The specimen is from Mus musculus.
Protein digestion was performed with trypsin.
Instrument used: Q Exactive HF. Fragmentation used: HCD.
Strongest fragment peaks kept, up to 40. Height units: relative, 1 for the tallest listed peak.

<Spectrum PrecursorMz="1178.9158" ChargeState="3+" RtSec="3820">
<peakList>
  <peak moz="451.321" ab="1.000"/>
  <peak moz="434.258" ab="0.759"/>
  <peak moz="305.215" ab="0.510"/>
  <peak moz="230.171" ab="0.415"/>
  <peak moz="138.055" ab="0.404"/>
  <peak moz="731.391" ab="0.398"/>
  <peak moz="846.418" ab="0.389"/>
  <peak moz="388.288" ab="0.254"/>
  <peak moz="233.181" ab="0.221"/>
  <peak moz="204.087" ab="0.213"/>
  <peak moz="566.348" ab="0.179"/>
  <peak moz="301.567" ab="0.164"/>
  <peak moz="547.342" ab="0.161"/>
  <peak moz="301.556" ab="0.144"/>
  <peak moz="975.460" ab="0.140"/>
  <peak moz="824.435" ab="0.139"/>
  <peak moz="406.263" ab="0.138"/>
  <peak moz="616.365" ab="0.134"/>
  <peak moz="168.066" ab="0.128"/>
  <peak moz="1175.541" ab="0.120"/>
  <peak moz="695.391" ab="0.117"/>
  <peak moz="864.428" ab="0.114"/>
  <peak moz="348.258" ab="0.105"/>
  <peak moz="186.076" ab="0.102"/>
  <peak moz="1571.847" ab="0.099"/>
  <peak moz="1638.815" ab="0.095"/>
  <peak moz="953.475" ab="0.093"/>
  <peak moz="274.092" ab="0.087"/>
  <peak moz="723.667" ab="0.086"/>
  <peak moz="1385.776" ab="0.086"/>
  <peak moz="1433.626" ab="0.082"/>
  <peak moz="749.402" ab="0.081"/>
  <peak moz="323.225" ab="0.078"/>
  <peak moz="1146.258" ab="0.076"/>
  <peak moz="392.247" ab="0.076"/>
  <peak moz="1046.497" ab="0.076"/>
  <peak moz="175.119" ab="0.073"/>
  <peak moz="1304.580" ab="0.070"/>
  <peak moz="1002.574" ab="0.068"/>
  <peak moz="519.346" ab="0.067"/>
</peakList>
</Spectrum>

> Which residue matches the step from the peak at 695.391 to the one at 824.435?
The two peaks differ by 129.044; this matches glutamate (E), residue mass 129.043.

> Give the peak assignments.
m/z 451.321: y1 +K(tmtpro)
m/z 566.348: y2 +D
m/z 695.391: y3 +E
m/z 824.435: y4 +E
m/z 953.475: y5 +E
m/z 1385.776: y6 +K(tmtpro)
m/z 1571.847: y8 +GE
m/z 1002.574: y9++ +K(tmtpro)
m/z 434.258: b1 +(tmtpro)-E
m/z 547.342: b2 +I
m/z 749.402: y7-NH3++
m/z 616.365: b3-H3PO4
m/z 731.391: b4-H3PO4
m/z 846.418: b5-H3PO4
m/z 975.460: b6-H3PO4
m/z 1046.497: b7-H3PO4
m/z 1175.541: b8-H3PO4
m/z 1304.580: b9-H3PO4
m/z 1433.626: b10-H3PO4
m/z 406.263: a1
m/z 519.346: a2
m/z 1146.258: precursor-H3PO4+++
m/z 305.215: cleaved tag

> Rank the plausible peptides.
1. (tmtpro)-EIS(ph)DDEAEEEK(tmtpro)GEK(tmtpro)EEEDK(tmtpro) - 99%

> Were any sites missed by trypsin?
Yes, 2; the enzyme did not cut after K11 and K14.